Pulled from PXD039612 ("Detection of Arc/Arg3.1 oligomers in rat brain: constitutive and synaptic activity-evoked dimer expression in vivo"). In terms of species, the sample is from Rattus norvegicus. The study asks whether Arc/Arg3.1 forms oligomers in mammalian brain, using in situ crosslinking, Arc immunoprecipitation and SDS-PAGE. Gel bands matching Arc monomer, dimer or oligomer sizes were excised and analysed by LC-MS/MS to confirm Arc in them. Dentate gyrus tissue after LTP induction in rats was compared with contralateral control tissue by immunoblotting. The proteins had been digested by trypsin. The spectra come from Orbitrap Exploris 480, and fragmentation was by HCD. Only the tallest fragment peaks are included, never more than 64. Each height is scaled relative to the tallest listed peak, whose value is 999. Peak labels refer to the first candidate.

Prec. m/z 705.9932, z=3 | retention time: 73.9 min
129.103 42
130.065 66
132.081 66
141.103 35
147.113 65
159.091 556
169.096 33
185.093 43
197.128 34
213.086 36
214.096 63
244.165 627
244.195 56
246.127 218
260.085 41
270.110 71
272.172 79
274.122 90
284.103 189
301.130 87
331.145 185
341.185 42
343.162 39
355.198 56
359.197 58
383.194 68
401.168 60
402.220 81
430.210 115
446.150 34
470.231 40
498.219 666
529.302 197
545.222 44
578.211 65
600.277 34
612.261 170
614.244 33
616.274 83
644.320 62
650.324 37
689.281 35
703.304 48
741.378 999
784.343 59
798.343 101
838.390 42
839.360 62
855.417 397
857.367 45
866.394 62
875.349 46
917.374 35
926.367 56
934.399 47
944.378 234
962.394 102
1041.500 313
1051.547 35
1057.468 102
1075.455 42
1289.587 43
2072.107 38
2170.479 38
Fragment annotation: y1 147.113 | y2 244.165 | y3 359.197 | y5 529.302 | y6 644.320 | y7 741.378 | y8 855.417 | y9 1041.500 | b2 274.122 | b3 331.145 | b4 430.210 | b6 616.274 | b7 703.304 | b9 875.349 | b10 962.394 | b11 1075.455 | y1-18 129.103 | y3-18 341.185 | y8-17 838.390 | b10-18 944.378 | b11-18 1057.468 | a2 246.127 | a4 402.220 | int. PD-28 185.093 | int. PD 213.086 | int. SDG 260.085 | int. PDG 270.110 | int. WN 301.130 | int. GVGE 343.162 | int. PDGI 383.194 | int. DGID 401.168 | int. PDGID 498.219 | imm(W) 159.091
Candidate: C[+71.0371]VGVGESDGSIWNPDGIDPK
Posterior probability: 75%
Lower-ranked matches: something unlisted, probability 25%